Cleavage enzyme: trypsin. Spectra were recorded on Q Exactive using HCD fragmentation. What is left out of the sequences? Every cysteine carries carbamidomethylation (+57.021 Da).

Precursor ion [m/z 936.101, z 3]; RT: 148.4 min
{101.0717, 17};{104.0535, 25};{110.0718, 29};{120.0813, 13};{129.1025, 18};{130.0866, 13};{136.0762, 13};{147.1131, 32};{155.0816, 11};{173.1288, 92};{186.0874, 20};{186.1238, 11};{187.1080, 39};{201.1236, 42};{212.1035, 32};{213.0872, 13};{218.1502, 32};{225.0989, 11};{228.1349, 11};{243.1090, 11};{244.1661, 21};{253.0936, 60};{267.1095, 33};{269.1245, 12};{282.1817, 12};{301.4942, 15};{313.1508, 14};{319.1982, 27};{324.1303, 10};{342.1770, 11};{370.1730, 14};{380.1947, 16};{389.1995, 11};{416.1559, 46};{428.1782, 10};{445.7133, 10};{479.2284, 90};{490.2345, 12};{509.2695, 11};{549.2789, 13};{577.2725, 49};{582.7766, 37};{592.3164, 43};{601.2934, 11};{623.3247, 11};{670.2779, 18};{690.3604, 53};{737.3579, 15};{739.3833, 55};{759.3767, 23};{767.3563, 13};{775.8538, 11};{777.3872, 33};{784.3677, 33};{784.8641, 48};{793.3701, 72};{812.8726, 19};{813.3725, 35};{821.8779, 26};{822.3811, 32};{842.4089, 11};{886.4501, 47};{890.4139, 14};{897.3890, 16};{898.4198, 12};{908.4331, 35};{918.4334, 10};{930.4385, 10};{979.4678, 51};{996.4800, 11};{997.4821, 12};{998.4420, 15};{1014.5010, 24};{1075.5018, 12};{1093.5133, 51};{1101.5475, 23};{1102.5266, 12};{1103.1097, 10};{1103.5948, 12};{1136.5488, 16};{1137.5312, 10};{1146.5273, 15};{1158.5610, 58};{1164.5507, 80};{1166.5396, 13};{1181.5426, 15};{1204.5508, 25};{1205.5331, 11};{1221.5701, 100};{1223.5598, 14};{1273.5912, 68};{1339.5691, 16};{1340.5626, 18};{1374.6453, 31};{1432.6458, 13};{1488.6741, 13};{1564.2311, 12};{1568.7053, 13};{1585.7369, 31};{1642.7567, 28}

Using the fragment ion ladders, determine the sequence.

Precursor: m/z 936.101; charge: 3+; neutral mass: 2805.281 Da.

y ladder from the C-terminus, baseline water + proton = 19.018:
y1 147.1131: +128.0953 = K
y2 218.1502: +71.0371 = A
y3 319.1982: +101.0480 = T
y4 479.2284: +160.0302 = C(+57.02)
y5 592.3164: +113.0880 = L/I
y6 739.3833: +147.0669 = F
y7 886.4501: +147.0668 = F
y8 1014.5010: +128.0509 = Q
y9 1101.5475: +87.0465 = S
y10 1158.5610: +57.0135 = G
y11 1273.5912: +115.0302 = a mass that would fit D
y12 1374.6453: +101.0541 = T
y13 1488.6741: +114.0288 = N
y14 1585.7369: +97.0628 = P
y15 1642.7567: +57.0198 = G
End of the y ladder to MH+: 1163.53 = a stretch of undetermined residues

b ladder, starting at 1.007 for a proton, read from the N-terminus:
b2 267.1095: +266.1022 = maybe E + H; order not shown
b3 324.1303: +57.0208 = G
b(n) 577.2725: +253.1422 = maybe P + R; order not shown
b(n) 690.3604: +113.0879 = L/I
b(n) 777.3872: +87.0268 = S
b(n) 908.4331: +131.0459 = M
b(n) 979.4678: +71.0347 = A
b(n) 1093.5133: +114.0455 = N
b(n) 1164.5507: +71.0374 = A
b(n) 1221.5701: +57.0194 = G

So far the sequence reads {266.1022}G{253.1422}LSMANAGPNT{115.0302}GSQFFLCTAK, with masses in place of the unread parts. Read L as L or I.

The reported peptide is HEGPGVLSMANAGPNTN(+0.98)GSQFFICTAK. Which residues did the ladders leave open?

Gap 266.1022 -> HE (266.102)
Gap 253.1422 -> PGV (253.143)
Gap 115.0302 -> N(+0.98) (115.027)
Whole peptide: calculated 2805.285 Da, measured 2805.281.

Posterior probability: 99%
Ions assigned: 147.1131 -> y1 | 218.1502 -> y2 | 319.1982 -> y3 | 479.2284 -> y4 | 592.3164 -> y5 | 739.3833 -> y6 | 886.4501 -> y7 | 1014.5010 -> y8 | 1101.5475 -> y9 | 1158.5610 -> y10 | 1273.5912 -> y11 | 1374.6453 -> y12 | 1488.6741 -> y13 | 1585.7369 -> y14 | 793.3701 -> y14^2 | 1642.7567 -> y15 | 821.8779 -> y15^2 | 267.1095 -> b2 | 324.1303 -> b3 | 577.2725 -> b6 | 690.3604 -> b7 | 777.3872 -> b8 | 389.1995 -> b8^2 | 908.4331 -> b9 | 979.4678 -> b10 | 490.2345 -> b10^2 | 1093.5133 -> b11 | 1164.5507 -> b12 | 582.7766 -> b12^2 | 1221.5701 -> b13 | 767.3563 -> b16^2 | 129.1025 -> y1-18 | 130.0866 -> y1-17 | 201.1236 -> y2-17 | 997.4821 -> y8-17 | 1568.7053 -> y14-17 | 784.3677 -> y14-18^2 | 784.8641 -> y14-17^2 | 812.8726 -> y15-18^2 | 813.3725 -> y15-17^2 | 759.3767 -> b8-18 | 380.1947 -> b8-18^2 | 890.4139 -> b9-18 | 445.7133 -> b9-18^2 | 1075.5018 -> b11-18 | 1146.5273 -> b12-18 | 1204.5508 -> b13-17 | 549.2789 -> a6 | 1136.5488 -> a12 | 930.4385 -> p-17^3 | 155.0816 -> int. GP | 186.0874 -> int. AN | 212.1035 -> int. PN | 243.1090 -> int. NAG | 269.1245 -> int. GPN | 313.1508 -> int. PNT | 370.1730 -> int. GPNT | 428.1782 -> int. PNTN(+0.98) | 101.0717 -> Q immonium | 104.0535 -> M immonium | 110.0718 -> H immonium | 120.0813 -> F immonium | 822.3811 -> y15^2 isotope